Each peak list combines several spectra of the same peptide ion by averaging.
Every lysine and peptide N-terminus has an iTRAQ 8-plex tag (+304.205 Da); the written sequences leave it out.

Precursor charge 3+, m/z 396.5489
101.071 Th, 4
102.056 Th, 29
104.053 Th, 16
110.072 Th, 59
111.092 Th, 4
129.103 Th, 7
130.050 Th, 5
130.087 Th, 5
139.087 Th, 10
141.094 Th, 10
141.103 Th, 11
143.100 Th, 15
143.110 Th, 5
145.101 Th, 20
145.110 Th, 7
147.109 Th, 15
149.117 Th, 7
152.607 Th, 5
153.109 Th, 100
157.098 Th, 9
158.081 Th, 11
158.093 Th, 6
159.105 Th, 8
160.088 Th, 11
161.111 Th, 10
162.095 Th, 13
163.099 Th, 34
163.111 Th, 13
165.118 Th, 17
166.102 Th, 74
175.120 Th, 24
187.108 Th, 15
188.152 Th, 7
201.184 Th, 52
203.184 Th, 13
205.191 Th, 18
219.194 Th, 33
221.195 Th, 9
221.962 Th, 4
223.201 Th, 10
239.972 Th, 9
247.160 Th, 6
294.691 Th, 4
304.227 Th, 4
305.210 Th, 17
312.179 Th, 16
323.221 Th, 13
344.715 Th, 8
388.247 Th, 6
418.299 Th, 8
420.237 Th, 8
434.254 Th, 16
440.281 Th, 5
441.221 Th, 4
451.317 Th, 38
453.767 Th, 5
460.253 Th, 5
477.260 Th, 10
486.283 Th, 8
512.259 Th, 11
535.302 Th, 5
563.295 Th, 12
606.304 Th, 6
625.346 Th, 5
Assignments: 175.12 y(1) +R | 312.18 y(2) +H | 441.22 y(3) +E | 512.26 y(4) +A | 625.35 y(5) +L | 434.25 b(1) +E | 563.30 b(2) +E | 158.09 y(1)-NH3 | 535.30 a(2) | 102.06 E immonium | 110.07 H immonium | 305.21 cleaved tag
Possible identities:
* EELAEHR (99%)
Molecular formula: C43[13C]7H82N15[15N]O17; Matched intensity: 21%; Backbone bonds with an ion: 6 of 6; From protein: PFL-like enzyme TdcE (tdcE, P42632); Species: Escherichia coli

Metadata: Biological source: Escherichia coli. The spectra were recorded with HCD fragmentation.